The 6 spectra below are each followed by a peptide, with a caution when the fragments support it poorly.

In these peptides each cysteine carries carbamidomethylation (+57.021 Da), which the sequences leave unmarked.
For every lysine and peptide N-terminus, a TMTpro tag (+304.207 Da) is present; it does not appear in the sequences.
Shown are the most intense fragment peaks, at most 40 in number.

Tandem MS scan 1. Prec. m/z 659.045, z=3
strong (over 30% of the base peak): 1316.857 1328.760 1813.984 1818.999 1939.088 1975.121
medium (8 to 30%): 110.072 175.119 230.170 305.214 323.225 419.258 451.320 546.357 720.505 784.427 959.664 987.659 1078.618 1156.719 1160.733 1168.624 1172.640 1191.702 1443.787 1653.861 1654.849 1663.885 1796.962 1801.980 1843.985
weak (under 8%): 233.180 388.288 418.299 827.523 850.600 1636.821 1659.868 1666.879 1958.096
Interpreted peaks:
110.072 → imm. H
175.119 → y1
305.214 → intact tag
419.258 → b1
720.505 → y3
784.427 → b4
1078.618 → y6
1191.702 → y7
1328.760 → y8
1443.787 → y9
1975.121 → precursor
Best candidate: NIDHLNEDKLR, 0.99
Formula: C73[13C]14H145N21[15N]4O26 | Cleavages seen: 7 of 10 | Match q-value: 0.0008

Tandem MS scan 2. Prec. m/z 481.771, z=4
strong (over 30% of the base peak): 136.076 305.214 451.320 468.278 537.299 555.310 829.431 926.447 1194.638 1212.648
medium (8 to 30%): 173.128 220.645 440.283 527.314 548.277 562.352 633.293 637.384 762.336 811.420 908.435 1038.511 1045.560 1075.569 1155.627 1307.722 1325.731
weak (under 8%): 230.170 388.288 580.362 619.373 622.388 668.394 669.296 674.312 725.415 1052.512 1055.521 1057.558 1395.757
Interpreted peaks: none
Best candidate: none found

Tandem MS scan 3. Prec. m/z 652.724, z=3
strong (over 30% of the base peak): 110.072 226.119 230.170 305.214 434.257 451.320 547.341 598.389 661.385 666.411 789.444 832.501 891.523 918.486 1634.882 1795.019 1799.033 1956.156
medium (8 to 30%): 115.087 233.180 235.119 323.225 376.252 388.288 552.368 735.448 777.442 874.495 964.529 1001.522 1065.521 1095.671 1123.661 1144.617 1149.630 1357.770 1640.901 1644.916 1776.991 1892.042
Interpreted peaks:
110.072 → imm. H
305.214 → intact tag
376.252 → b1
451.320 → y1
598.389 → y2
735.448 → y3
832.501 → y4
1095.671 → a5
1123.661 → b5
1357.770 → b7
Best candidate: AGEKEPHFK selected as M+1, 0.99
Formula: C71[13C]21H146N16[15N]6O23 | Cleavages seen: 5 of 8 | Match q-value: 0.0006

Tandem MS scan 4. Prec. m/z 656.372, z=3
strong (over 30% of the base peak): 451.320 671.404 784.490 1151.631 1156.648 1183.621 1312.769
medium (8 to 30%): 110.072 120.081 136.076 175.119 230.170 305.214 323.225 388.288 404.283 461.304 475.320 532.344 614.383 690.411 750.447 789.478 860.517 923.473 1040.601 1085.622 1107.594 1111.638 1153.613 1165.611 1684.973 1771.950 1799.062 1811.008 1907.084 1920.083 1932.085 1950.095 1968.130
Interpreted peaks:
136.076 → imm. Y
305.214 → intact tag
404.283 → b1
451.320 → y1
475.320 → b2
614.383 → y2
671.404 → y3
690.411 → b4
784.490 → y4
789.478 → b5
860.517 → b6
923.473 → y5
1107.594 → y7
1165.611 → b9-H2O
1183.621 → b9
Best candidate: VASQVAALDLGYK and an aluminium ion in place of three protons (+23.958 Da), position not fixed by the fragments, 0.90

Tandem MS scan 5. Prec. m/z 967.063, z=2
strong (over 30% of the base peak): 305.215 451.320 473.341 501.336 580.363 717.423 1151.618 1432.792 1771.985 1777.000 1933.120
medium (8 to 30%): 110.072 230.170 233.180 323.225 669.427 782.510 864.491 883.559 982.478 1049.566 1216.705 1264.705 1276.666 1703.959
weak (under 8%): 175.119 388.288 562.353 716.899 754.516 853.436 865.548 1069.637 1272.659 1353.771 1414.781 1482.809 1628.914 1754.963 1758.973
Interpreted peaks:
110.072 → imm. H
305.215 → intact tag
451.320 → y1
473.341 → a2
501.336 → b2
562.353 → y2-H2O
580.363 → y2
669.427 → b4
716.899 → y9++
717.423 → y3
754.516 → a5
782.510 → b5
864.491 → y4
865.548 → b6-H2O
883.559 → b6
1069.637 → b7
1151.618 → y6
1216.705 → b8
1264.705 → y7
1353.771 → b9
1414.781 → y9-H2O
1432.792 → y9
1482.809 → b10
1933.120 → precursor
Best candidate: PVPAITWFHEK, 0.99
Formula: C81[13C]14H143N17[15N]4O21 | Cleavages seen: 8 of 10 | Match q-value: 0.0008

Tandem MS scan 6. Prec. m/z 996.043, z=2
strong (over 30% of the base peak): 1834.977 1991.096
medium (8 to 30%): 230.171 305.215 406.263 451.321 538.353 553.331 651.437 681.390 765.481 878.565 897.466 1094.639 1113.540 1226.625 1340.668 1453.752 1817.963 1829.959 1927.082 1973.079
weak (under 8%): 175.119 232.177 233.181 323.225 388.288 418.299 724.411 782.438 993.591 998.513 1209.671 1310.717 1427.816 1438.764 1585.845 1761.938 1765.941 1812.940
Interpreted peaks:
305.215 → intact tag
406.263 → b1
451.321 → y1
538.353 → y2
553.331 → b2
651.437 → y3
681.390 → b3
765.481 → y4
782.438 → b4
878.565 → y5
897.466 → b5
993.591 → y6
998.513 → b6
1094.639 → y7
1113.540 → b7
1209.671 → y8
1226.625 → b8
1310.717 → y9
1340.668 → b9
1438.764 → y10
1453.752 → b10
1585.845 → y11
1991.096 → precursor
Best candidate: TFQTDTDINLSK, 0.90
Formula: C75[13C]14H145N17[15N]4O29 | Cleavages seen: 11 of 11 | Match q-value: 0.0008

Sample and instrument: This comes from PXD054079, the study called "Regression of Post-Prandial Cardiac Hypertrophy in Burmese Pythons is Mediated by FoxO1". The sample is from Python bivittatus. The proteins had been digested by trypsin. MS used: Q Exactive HF-X. Note that fragments of known charge are reported as if singly charged.